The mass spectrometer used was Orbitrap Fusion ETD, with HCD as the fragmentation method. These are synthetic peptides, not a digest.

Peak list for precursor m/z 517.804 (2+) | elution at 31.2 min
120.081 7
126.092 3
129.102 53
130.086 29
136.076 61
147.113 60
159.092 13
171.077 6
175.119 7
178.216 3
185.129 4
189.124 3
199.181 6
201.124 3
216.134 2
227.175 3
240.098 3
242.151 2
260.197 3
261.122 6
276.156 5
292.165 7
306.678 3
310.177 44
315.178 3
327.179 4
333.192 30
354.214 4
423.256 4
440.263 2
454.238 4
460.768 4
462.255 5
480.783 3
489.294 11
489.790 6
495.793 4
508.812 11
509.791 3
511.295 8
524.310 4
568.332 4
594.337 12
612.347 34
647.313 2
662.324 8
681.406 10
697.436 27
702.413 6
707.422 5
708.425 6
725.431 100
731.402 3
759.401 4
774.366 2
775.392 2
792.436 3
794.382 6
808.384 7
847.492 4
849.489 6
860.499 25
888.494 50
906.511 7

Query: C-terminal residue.
It is lysine (K).

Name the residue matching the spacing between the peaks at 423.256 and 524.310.
For a gap of 101.054, the match is threonine (T), with residue mass 101.048.

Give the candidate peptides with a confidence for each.
[Acetyl]-QRLATLYK 90%

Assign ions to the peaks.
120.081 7 unassigned
126.092 3 unassigned
129.102 53 y1-H2O
130.086 29 y1-NH3
136.076 61 Y immonium
147.113 60 y1
159.092 13 unassigned
171.077 6 b1
175.119 7 unassigned
178.216 3 unassigned
185.129 4 int(LA)
189.124 3 unassigned
199.181 6 unassigned
201.124 3 unassigned
216.134 2 unassigned
227.175 3 unassigned
240.098 3 unassigned
242.151 2 unassigned
260.197 3 unassigned
261.122 6 unassigned
276.156 5 unassigned
292.165 7 y2-H2O
306.678 3 b5++
310.177 44 y2
315.178 3 unassigned
327.179 4 b2
333.192 30 unassigned
354.214 4 b6-H2O++
423.256 4 y3
440.263 2 b3
454.238 4 unassigned
460.768 4 unassigned
462.255 5 unassigned
480.783 3 unassigned
489.294 11 unassigned
489.790 6 unassigned
495.793 4 unassigned
508.812 11 unassigned
509.791 3 unassigned
511.295 8 b4
524.310 4 y4
568.332 4 unassigned
594.337 12 b5-H2O
612.347 34 b5
647.313 2 unassigned
662.324 8 unassigned
681.406 10 unassigned
697.436 27 a6
702.413 6 unassigned
707.422 5 b6-H2O
708.425 6 y6
725.431 100 b6
731.402 3 unassigned
759.401 4 unassigned
774.366 2 unassigned
775.392 2 unassigned
792.436 3 unassigned
794.382 6 unassigned
808.384 7 unassigned
847.492 4 unassigned
849.489 6 unassigned
860.499 25 a7
888.494 50 b7
906.511 7 unassigned

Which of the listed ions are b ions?
b1, b2, b3, b4, b5, b6 and b7.

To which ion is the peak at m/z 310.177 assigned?
m/z 310.177 is due to y2, that is, the last 2 residues (YK), charge 1+.

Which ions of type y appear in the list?
y1, y2, y3, y4 and y6.

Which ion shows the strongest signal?
Assignment for m/z 725.431: b6, i.e. the first 6 residues (QRLATL), charge 1+.